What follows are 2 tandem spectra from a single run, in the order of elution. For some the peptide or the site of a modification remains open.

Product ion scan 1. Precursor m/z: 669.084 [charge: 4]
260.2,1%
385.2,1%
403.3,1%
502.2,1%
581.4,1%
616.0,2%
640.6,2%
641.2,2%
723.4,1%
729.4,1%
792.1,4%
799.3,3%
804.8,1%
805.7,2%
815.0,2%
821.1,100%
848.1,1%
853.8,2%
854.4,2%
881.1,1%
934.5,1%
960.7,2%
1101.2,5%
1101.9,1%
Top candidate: LVSGMQHPGSAGGVYETTQHFIDIK via the M+1 peak 0.65; alternatively LVSGMQHPGSAGGVYETTQ[+0.9840]HFIDIK 0.15; alternatively LVSGMQ[+0.9840]HPGSAGGVYETTQHFIDIK 0.05
Peak identities (first sequence):
792.1 y22 3+
821.1 y23 3+

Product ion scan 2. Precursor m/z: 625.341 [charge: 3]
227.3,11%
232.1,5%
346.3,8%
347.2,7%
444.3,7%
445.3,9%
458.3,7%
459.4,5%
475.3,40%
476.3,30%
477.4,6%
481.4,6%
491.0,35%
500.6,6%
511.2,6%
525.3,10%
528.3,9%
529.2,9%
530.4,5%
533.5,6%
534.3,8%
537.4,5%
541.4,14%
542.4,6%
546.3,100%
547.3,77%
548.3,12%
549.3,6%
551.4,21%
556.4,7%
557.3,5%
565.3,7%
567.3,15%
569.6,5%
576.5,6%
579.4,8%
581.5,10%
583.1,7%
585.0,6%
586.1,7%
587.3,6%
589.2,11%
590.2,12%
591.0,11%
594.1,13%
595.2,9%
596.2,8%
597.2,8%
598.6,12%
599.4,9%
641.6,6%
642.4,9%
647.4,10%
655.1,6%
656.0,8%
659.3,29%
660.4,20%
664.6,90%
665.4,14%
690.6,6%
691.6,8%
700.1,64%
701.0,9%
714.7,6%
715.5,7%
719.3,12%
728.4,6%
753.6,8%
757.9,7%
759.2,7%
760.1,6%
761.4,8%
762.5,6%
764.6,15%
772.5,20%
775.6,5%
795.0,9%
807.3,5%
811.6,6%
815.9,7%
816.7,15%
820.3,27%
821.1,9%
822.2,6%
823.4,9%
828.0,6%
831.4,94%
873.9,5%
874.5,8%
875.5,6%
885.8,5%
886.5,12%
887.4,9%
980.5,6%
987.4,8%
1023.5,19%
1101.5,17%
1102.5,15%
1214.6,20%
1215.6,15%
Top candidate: FSPLTTNLINLLAEN[+0.9840]GR 0.75; alternatively FSPLTTNLIN[+0.9840]LLAENGR 0.20
Same sequence; the site is what is uncertain.
Peak identities (first sequence):
232.1 y2
444.3 y8 2+
445.3 b4
458.3 y4-H2O
528.3 b5-H2O
546.3 b5
551.4 b10 2+
642.4 y6-H2O
647.4 b6
664.6 b12 2+
700.1 b13 2+
715.5 y13 2+
761.4 b7
764.6 b14 2+
874.5 b8
987.4 b9
1101.5 b10
1102.5 b10 isotope
1214.6 b11
1215.6 b11 isotope

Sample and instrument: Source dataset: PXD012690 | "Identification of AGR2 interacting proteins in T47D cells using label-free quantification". The specimen is from Homo sapiens. The study identifies proteins interacting with the ER protein disulfide isomerase AGR2 in T47D breast cancer cells. Lysates from DSP-crosslinked or non-crosslinked cells were pulled down with the AGR2-specific peptide aptamer E7 or the nonspecific control peptide F4. Eluates were analysed by label-free quantification LC-MS/MS in four technical injections each. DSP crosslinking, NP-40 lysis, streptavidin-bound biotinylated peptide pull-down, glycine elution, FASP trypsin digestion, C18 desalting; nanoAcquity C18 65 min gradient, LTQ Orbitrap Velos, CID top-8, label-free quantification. Conditions of this sample: strain: T47D; material: cell lysate pull-down eluate; medium: DMEM high glucose with 10% fetal bovine serum. Proteolysis was carried out with trypsin. Tandem mass spectra were obtained on LTQ Orbitrap Velos by means of CID fragmentation. Expect fragment mass errors of up to 0.5 m/z.